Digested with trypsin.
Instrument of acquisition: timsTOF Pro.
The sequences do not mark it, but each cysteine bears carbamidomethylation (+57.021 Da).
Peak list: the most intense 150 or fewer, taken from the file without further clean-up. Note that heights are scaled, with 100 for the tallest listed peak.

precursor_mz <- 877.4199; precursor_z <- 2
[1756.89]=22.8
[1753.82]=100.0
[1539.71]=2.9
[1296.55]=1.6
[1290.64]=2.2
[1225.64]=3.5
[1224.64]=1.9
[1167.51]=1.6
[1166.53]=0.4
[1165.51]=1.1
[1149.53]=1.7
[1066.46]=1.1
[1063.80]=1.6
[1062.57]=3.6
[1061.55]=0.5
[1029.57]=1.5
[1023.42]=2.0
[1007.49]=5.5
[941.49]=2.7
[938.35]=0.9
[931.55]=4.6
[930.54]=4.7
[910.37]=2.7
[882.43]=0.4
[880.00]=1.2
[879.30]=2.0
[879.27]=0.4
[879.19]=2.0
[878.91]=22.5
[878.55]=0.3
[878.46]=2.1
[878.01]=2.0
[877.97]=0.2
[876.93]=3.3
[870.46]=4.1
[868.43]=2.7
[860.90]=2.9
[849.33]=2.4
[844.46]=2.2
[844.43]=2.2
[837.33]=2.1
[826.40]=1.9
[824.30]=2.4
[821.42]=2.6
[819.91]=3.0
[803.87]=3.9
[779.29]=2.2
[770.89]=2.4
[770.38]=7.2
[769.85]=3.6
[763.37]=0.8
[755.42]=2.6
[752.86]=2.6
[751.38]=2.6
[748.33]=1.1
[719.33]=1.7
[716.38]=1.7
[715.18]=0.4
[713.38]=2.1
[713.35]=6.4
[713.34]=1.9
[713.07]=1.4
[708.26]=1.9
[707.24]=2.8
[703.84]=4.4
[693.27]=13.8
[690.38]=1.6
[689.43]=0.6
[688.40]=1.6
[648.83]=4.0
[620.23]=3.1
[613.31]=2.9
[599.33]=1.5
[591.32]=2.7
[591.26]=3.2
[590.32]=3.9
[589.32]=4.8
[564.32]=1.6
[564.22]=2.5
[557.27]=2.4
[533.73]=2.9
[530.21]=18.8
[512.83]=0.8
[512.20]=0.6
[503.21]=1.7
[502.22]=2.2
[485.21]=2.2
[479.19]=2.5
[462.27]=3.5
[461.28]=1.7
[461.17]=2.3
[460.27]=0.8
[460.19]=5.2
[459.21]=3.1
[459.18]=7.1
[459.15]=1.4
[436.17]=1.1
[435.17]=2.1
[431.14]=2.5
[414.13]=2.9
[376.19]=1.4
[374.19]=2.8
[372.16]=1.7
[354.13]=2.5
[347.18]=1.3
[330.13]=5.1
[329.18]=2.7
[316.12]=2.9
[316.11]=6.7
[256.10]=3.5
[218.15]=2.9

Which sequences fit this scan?
1) DVDEAYMNKVELEAK, 99%

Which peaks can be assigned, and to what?
530.21 → b5
693.27 → b6
770.38 → y13++
459.18 → b4
316.11 → DEA internal
330.13 → b3
589.32 → y5
930.54 → y8
703.84 → y12-H2O++
819.91 → y14++
218.15 → y2
533.73 → b9++
1539.71 → y13
374.19 → MNK internal
329.18 → y3-H2O
868.43 → precursor-H2O++
824.30 → b7
1224.64 → y10
688.40 → y6
1066.46 → b9
1165.51 → b10
938.35 → b8
460.27 → y4
512.20 → b5-H2O
1061.55 → y9

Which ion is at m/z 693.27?
m/z 693.27 represents b6, namely the first 6 residues (DVDEAY), charge 1+.

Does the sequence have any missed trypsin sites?
Missed after K9; count 1.